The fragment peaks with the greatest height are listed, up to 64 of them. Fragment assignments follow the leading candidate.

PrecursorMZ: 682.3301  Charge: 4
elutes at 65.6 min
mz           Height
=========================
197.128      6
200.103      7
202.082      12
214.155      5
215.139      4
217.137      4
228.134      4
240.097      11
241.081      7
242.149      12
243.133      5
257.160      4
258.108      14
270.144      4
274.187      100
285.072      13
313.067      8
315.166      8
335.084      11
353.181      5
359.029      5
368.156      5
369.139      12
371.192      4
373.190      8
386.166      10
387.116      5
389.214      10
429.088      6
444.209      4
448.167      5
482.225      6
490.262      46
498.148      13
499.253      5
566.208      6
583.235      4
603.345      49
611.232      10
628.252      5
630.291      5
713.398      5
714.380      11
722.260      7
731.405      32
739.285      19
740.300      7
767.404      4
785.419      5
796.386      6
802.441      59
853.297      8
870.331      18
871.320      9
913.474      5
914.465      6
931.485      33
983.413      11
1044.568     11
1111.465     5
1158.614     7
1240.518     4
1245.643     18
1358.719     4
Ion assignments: 197.128 -> int(IT-H2O), 200.103 -> int(AQ), 202.082 -> int(SN), 214.155 -> int(QL-CO), 215.139 -> int(IT), 228.134 -> int(NL), 240.097 -> int(QE-H2O), 242.149 -> int(QL), 243.133 -> int(LE), 257.160 -> y2-NH3, 258.108 -> int(QE), 274.187 -> y2, 285.072 -> a2, 313.067 -> b2, 315.166 -> int(ISN), 335.084 -> int(C[+45.9877]GQ), 353.181 -> int(IQE-H2O), 368.156 -> int(QEQ-H2O), 371.192 -> int(IQE), 373.190 -> int(LQM), 386.166 -> int(QEQ), 389.214 -> y3, 444.209 -> int(SNLE), 448.167 -> int(C[+45.9877]GQL), 490.262 -> y4, 498.148 -> b4, 499.253 -> int(IQEQ), 583.235 -> a5, 603.345 -> y5, 611.232 -> b5, 713.398 -> y6-H2O, 714.380 -> y6-NH3, 722.260 -> b6-NH3, 731.405 -> y6, 739.285 -> b6, 785.419 -> y7-NH3, 802.441 -> y7, 853.297 -> b7-NH3, 870.331 -> b7, 913.474 -> y8-H2O, 914.465 -> y8-NH3, 931.485 -> y8, 983.413 -> b8, 1044.568 -> y9, 1111.465 -> b9, 1158.614 -> y10, 1240.518 -> b10, 1245.643 -> y11, 1358.719 -> y12
Ranking:
  YC[+45.9877]GQLQMIQEQISNLEAQITDVR (0.90)
Protein match: Keratin, type I cytoskeletal 9 (KRT9, P35527)
Protein positions: 405-427
Observed mass: 2725.291 Da

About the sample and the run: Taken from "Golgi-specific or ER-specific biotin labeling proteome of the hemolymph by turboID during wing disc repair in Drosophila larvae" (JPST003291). The biological source of the sample is Drosophila melanogaster. Sample conditions: material: larval hemolymph; genotype: fat body Mgat2-V5-TurboID (Golgi-targeted); treatment: wing disc ablation. The peptides result from digestion with trypsin. MS instrument: Q Exactive | fragmentation: HCD.